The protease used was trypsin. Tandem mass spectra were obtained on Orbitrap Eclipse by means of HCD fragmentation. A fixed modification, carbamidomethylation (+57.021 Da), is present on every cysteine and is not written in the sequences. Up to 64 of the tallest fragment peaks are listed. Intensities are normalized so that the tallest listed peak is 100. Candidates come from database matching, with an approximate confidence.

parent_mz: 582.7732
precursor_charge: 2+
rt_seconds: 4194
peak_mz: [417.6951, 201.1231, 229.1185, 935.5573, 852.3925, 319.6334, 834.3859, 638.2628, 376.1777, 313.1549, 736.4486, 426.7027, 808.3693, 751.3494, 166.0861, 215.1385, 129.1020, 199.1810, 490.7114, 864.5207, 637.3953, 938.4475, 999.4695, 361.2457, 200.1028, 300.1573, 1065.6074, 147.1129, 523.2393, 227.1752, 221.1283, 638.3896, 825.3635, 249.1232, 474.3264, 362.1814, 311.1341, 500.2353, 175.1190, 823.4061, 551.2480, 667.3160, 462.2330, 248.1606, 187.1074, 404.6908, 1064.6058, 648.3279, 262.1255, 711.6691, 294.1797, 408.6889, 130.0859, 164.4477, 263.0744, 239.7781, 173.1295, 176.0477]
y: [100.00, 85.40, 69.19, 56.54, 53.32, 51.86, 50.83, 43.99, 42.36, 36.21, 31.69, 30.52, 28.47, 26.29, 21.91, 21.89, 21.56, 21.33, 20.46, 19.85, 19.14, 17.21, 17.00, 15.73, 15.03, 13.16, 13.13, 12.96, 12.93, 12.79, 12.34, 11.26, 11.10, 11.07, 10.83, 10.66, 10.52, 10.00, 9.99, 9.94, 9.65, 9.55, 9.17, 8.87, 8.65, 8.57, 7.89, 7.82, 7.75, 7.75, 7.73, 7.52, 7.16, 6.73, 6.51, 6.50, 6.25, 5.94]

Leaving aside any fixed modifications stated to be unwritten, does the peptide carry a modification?
None.

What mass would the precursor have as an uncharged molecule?
1163.532 Da; that is (m/z − 1.00728) times 2.

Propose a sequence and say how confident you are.
NRHDDLTFF
Probability: 99%
Competing matches: none

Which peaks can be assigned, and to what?
166.0861 y1 | 215.1385 internal LT | 221.1283 internal TF-CO | 249.1232 internal TF | 262.1255 b4²⁺ | 313.1549 y2 | 319.6334 b5²⁺ | 376.1777 b6²⁺ | 417.6951 b7-H2O²⁺ | 426.7027 b7²⁺ | 500.2353 b8²⁺ | 523.2393 b4 | 638.2628 b5 | 751.3494 b6 | 834.3859 b7-H2O | 852.3925 b7 | 999.4695 b8
Likely co-fragmented peptide: VEAQVYILTK [z=2] - 147.1129 y1 | 229.1185 b2 | 248.1606 y2 | 300.1573 b3 | 361.2457 y3 | 474.3264 y4 | 637.3953 y5 | 864.5207 y7 | 935.5573 y8 | 1064.6058 y9